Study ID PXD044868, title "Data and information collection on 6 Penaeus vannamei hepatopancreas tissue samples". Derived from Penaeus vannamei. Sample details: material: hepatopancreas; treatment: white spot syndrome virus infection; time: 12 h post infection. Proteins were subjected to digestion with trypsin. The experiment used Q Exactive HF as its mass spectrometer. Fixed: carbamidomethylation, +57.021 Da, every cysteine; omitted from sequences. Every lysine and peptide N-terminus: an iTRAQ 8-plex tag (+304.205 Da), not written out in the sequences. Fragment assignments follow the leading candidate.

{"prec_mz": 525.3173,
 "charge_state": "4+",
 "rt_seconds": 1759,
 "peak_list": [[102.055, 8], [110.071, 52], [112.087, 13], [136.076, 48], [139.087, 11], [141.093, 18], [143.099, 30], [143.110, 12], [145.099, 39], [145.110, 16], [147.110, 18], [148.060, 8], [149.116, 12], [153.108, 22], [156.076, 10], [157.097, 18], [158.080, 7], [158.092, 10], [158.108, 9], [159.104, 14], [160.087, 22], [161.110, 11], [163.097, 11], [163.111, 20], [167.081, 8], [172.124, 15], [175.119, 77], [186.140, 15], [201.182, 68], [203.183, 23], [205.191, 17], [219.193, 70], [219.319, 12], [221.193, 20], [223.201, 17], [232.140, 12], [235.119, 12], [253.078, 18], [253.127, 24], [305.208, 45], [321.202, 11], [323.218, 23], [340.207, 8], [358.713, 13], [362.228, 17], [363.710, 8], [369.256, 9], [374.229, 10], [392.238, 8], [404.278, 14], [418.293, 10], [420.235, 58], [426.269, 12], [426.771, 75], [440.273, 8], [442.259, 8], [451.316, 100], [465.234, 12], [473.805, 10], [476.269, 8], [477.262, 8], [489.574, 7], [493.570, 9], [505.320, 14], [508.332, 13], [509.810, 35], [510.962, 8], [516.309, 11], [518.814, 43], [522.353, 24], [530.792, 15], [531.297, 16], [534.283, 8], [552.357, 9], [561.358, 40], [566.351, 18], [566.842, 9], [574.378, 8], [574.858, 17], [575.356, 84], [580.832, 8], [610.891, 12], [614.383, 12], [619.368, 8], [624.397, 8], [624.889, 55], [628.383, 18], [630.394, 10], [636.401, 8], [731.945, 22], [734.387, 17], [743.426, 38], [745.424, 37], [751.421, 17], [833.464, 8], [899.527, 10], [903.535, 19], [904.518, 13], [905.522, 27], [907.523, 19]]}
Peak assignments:
451.316 → y1 +K
522.353 → y2 +A
636.401 → y3 +N
751.421 → y4 +D
420.235 → b1 +D
426.771 → b2++ +K
518.814 → b4++ +PS
575.356 → b5++ +L
624.889 → b6++ +V
619.368 → y3-NH3
833.464 → y5-NH3
509.810 → b4-H2O++
566.351 → b5-H2O++
566.842 → b5-NH3++
392.238 → a1
Peptide: DKPSLVVDNAK
ID confidence: firm
Chemical formula: C72[13C]21H160N23[15N]3O27
Calculated mass: 2097.2562 Da
Precursor mass error: -7.7 ppm
Backbone bonds with an ion: 9 of 10
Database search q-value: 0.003
Observed mass: 2097.240 Da
Residues the ladder does not order: P3-S4